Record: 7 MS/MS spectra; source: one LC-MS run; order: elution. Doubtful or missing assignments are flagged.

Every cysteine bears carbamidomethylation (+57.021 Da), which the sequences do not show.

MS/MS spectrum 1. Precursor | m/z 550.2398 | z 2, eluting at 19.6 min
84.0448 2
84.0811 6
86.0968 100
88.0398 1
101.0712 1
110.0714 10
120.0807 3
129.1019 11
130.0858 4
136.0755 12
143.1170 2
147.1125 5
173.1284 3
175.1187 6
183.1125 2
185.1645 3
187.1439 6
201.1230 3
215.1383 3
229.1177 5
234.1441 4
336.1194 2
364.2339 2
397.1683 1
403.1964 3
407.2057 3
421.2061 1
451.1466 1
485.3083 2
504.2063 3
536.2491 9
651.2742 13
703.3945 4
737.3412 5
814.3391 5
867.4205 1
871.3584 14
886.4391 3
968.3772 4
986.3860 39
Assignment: none found
Precursor neutral mass: 1098.465 Da

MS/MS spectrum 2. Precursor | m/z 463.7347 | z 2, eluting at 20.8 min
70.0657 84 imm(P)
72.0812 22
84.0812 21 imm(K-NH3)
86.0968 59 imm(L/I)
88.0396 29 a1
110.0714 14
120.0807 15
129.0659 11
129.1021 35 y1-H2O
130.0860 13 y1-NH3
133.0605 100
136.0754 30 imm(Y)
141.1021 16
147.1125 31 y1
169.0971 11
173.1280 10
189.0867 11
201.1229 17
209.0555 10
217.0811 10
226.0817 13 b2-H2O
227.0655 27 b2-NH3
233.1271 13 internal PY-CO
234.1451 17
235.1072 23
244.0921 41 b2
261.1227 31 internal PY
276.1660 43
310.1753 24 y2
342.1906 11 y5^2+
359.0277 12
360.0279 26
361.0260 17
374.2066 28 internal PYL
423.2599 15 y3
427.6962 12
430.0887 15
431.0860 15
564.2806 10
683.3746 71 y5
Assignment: DQPYLYK
Estimated confidence: toss-up, 60%
Precursor neutral mass: 925.455 Da

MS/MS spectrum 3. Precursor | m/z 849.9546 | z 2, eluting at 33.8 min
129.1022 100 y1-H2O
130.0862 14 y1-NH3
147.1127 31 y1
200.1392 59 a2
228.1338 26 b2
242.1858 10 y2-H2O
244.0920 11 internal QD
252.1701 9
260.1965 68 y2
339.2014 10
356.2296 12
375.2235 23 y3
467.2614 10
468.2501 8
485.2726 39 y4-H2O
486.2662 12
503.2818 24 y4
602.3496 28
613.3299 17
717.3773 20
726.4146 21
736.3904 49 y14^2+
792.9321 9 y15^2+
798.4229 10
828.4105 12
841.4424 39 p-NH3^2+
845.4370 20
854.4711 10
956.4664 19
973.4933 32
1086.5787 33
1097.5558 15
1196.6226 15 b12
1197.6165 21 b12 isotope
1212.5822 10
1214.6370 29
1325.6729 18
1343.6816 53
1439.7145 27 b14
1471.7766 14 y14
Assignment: NLAEEAAVEVGLQDLK
Estimated confidence: toss-up, 40%
Other contenders: NIKFPSEKSFQVM[Oxidation]K (long shot, 15%)
Precursor neutral mass: 1697.895 Da

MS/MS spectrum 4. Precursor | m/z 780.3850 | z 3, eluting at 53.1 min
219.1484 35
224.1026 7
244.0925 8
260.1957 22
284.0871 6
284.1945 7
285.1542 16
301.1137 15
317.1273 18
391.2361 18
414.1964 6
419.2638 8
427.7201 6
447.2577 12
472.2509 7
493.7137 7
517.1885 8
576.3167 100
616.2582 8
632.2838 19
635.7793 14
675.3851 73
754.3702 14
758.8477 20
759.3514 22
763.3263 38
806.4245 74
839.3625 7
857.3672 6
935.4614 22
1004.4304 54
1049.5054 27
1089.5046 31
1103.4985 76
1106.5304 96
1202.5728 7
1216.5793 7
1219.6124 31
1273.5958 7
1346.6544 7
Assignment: no reliable match
Precursor neutral mass: 2338.133 Da

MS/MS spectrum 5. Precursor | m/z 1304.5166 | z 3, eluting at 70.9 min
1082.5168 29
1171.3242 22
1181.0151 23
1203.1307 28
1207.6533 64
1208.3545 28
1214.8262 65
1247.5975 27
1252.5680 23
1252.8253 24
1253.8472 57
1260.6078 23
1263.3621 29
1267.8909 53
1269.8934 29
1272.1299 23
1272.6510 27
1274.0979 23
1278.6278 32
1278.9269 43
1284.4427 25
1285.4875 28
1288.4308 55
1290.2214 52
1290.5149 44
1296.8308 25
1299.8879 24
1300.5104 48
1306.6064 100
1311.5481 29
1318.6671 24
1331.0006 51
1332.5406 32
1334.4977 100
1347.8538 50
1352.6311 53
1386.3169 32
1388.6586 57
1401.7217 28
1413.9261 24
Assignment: unassigned
Precursor neutral mass: 3910.528 Da

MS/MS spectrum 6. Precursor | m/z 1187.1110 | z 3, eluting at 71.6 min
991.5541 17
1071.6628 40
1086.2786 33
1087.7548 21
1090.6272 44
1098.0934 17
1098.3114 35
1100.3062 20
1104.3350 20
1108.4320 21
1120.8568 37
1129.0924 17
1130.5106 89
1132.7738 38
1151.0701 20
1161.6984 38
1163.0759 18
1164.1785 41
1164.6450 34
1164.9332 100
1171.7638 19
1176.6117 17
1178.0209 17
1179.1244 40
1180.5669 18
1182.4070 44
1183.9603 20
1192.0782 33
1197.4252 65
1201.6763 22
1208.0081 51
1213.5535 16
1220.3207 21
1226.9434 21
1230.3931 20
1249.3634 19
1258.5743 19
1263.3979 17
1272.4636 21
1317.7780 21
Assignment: no reliable match
Precursor neutral mass: 3558.311 Da

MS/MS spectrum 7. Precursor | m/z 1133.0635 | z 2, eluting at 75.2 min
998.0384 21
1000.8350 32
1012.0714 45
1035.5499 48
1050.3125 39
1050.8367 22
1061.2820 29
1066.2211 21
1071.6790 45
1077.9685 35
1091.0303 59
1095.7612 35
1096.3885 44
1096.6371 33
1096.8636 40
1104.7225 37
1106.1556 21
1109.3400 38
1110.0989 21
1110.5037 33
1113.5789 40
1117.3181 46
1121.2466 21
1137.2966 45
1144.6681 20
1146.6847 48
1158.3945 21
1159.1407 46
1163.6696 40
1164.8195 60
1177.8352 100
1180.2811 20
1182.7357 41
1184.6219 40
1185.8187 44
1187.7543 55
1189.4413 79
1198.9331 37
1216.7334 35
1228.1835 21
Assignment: none found
Precursor neutral mass: 2264.112 Da

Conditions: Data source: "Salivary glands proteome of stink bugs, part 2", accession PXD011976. The specimen is from Nezara viridula. Conditions of this sample: material: salivary glands; sex and stage: mature female; extract: soluble protein extract, trypsin digest. Proteins were proteolysed with trypsin. Measurements were performed with Q Exactive Plus as the instrument.